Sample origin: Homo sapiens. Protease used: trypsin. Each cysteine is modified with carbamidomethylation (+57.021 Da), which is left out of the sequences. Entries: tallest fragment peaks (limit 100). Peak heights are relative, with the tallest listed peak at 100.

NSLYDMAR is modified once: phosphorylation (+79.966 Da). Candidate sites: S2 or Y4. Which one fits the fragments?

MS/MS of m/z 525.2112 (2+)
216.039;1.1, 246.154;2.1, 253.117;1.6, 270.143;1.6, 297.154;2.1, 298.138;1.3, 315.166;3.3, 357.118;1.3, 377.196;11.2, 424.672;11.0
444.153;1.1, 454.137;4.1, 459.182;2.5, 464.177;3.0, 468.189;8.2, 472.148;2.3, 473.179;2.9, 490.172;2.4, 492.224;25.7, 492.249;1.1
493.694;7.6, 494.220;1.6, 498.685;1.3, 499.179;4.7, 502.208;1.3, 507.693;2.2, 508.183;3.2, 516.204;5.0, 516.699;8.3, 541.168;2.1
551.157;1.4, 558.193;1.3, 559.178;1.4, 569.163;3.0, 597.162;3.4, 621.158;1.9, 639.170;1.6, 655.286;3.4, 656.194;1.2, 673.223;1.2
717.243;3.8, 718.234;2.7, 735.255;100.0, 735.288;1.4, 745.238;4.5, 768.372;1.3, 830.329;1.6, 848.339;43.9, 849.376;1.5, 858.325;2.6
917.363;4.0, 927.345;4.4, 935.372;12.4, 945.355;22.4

y(6) 2+ at 424.672, y(5) at 735.255 and y(6) at 848.339 can be explained by Y4 but not by S2. The modification resides on Y4; written in full, NSLY(+79.97)DMAR.

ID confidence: secure, 99%
Labelled peaks:
246.154,y(2)
377.196,y(3)
492.224,y(4)
735.255,y(5)
848.339,y(6)
424.672,y(6) 2+
935.372,y(7)
468.189,y(7) 2+
315.166,b(3)
558.193,b(4)
673.223,b(5)
717.243,y(5)-H2O
718.234,y(5)-NH3
830.329,y(6)-H2O
917.363,y(7)-H2O
459.182,y(7)-H2O 2+
297.154,b(3)-H2O
298.138,b(3)-NH3
541.168,b(4)-NH3
656.194,b(5)-NH3
516.204,precursor-H2O 2+
516.699,precursor-NH3 2+
357.118,LY(+79.97) internal
444.153,SLY(+79.97) internal
472.148,LY(+79.97)D internal
559.178,SLY(+79.97)D internal